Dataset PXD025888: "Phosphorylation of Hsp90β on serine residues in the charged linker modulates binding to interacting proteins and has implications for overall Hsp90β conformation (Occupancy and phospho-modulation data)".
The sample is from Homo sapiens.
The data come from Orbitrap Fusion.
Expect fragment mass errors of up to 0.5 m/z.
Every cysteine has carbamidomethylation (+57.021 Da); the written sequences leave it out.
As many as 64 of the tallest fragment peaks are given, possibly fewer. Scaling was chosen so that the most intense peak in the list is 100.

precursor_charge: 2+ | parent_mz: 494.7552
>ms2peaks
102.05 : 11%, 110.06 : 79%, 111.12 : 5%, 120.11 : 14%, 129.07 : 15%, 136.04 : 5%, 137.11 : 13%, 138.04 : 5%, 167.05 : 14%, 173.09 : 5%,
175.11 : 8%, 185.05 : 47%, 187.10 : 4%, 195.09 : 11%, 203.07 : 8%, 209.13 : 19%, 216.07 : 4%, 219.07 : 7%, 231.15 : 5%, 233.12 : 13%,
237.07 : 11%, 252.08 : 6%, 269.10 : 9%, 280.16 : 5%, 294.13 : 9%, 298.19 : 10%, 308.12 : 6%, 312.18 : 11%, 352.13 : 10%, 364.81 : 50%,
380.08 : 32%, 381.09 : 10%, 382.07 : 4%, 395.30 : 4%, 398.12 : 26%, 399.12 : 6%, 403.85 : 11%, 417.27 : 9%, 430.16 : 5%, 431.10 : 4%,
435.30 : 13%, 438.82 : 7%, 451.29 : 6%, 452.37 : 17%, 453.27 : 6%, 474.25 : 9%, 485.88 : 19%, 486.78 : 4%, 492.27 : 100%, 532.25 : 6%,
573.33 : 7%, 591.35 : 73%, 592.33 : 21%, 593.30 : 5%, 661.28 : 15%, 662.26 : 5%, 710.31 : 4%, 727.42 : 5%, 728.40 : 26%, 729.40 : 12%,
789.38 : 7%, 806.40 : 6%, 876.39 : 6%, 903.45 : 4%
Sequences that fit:
- EMHVGHLR(+10.01) (prob. 99%)
Mods: a heavy SILAC label on R8
Formula: C35[13C]6H67N11[15N]4O11S
Monoisotopic mass: 987.4948 Da
Explained intensity: 65%
Species: Homo sapiens
Stretches of unproven order: E1-M2
Annotated peaks:
* 102.05 = a1
* 110.06 = immonium H
* 167.05 = y1-H2O
* 185.05 = y1
* 233.12 = a2
* 280.16 = y2-H2O
* 298.19 = y2
* 364.81 = y6 2+
* 380.08 = b3-H2O
* 381.09 = b3-H2O 13C
* 398.12 = b3
* 399.12 = b3 13C
* 417.27 = y3-H2O
* 435.30 = y3
* 474.25 = y4-H2O
* 485.88 = precursor-H2O 2+
* 492.27 = y4
* 573.33 = y5-H2O
* 591.35 = y5
* 592.33 = y5 13C
* 728.40 = y6
* 729.40 = y6 13C